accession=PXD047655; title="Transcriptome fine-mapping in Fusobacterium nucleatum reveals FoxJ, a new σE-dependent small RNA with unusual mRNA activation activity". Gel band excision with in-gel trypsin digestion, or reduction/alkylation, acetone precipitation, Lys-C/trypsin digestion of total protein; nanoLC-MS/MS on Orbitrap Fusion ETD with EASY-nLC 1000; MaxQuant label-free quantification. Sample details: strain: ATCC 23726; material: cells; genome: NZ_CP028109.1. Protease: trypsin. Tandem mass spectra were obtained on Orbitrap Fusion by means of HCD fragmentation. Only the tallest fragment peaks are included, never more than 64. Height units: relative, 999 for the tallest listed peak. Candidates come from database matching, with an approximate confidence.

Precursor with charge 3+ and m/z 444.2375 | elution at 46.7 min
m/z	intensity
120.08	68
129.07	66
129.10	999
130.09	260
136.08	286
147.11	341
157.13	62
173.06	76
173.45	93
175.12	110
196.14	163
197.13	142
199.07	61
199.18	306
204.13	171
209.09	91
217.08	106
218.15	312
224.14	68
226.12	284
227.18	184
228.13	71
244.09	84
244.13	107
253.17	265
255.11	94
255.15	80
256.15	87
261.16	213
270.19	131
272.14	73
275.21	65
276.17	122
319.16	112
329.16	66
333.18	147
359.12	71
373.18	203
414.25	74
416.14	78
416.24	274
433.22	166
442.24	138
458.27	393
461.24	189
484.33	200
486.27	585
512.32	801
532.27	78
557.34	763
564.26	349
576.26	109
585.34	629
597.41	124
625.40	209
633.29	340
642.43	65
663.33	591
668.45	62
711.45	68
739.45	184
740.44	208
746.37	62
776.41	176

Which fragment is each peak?
- y1+, 147.11
- y2+, 218.15
- y3+, 333.18
- y5+, 461.24
- y6+, 576.26
- y7+, 633.29
- y8+, 746.37
- b2+, 272.14
- b3+, 373.18
- b4+, 486.27
- b5+, 585.34
- y1-H2O+, 129.10
- y1-NH3+, 130.09
- b2-NH3+, 255.11
- a4+, 458.27
- a5+, 557.34
- int. N(deam)GA, 244.09
- int. N(deam)GAD, 359.12

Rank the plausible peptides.
- RDTLVIGN(deam)GADAK	0.99

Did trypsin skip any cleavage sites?
Missed sites: 1, after R1.

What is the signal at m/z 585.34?
At m/z 585.34: b5+, corresponding to the first 5 residues (RDTLV), charge 1+.